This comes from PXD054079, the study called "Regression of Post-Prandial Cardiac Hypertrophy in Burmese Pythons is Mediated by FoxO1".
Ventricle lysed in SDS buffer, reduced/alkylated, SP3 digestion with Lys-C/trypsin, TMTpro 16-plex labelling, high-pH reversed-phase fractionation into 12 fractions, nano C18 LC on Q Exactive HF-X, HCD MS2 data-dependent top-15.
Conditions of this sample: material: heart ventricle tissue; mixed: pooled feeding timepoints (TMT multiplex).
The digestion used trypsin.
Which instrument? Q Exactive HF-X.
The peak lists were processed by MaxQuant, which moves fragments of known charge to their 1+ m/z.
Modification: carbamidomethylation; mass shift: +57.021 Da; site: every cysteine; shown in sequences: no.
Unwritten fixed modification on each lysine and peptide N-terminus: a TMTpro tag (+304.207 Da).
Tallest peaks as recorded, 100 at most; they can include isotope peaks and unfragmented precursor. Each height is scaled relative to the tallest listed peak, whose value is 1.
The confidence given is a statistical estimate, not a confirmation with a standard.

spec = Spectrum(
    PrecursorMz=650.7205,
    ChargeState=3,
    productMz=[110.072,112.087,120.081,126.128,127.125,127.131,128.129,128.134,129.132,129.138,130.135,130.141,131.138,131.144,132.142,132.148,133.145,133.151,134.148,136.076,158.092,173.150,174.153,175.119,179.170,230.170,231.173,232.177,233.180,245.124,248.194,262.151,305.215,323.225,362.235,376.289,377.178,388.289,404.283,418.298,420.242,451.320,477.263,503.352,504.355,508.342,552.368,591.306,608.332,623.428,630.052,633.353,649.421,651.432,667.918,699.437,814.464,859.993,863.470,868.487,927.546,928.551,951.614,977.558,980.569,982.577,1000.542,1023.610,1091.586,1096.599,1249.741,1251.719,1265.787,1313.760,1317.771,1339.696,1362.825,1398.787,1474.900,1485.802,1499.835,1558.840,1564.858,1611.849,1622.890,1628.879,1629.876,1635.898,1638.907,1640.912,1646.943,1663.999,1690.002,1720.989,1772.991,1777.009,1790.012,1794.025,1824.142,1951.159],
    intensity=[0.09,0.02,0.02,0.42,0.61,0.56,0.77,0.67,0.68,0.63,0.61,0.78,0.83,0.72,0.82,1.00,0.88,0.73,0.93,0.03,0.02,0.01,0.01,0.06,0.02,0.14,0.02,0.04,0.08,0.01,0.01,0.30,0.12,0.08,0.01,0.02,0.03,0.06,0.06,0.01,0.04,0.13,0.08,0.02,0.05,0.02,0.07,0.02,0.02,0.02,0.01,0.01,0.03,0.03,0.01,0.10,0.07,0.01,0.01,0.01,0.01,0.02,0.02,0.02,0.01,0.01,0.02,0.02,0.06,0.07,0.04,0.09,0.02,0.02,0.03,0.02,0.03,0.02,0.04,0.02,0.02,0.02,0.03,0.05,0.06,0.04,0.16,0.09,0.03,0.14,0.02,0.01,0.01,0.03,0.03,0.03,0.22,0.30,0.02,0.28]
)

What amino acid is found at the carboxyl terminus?
That is lysine (K).

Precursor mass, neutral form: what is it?
First m/z − 1.00728, then × 3: 1949.140 Da.

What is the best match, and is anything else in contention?
GDNKLDFTK (confidence 99%)

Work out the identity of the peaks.
- immonium F, 120.081
- tag reporter, 126.128
- tag reporter, 127.125
- tag reporter, 127.131
- tag reporter, 128.129
- tag reporter, 128.134
- tag reporter, 129.132
- tag reporter, 129.138
- tag reporter, 130.135
- tag reporter, 130.141
- tag reporter, 131.138
- tag reporter, 131.144
- tag reporter, 132.142
- tag reporter, 132.148
- tag reporter, 133.145
- tag reporter, 133.151
- tag reporter, 134.148
- whole tag, 305.215
- b1+, 362.235
- y1+, 451.320
- b2+, 477.263
- y2+, 552.368
- b3+, 591.306
- y3+, 699.437
- y4+, 814.464
- y5+, 927.546
- b4+, 1023.610
- b6+, 1251.719
- b7+, 1398.787
- b8+, 1499.835

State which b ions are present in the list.
b1, b2, b3, b4, b6, b7 and b8.

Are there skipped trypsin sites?
The number of missed sites is 1: after K4.

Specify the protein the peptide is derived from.
Isoleucine--tRNA ligase, cytoplasmic (IARS, A0A9F3QTX6), residues 974 to 982.

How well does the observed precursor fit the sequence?
The calculated m/z comes out at 650.7207, for an error of -0.4 ppm.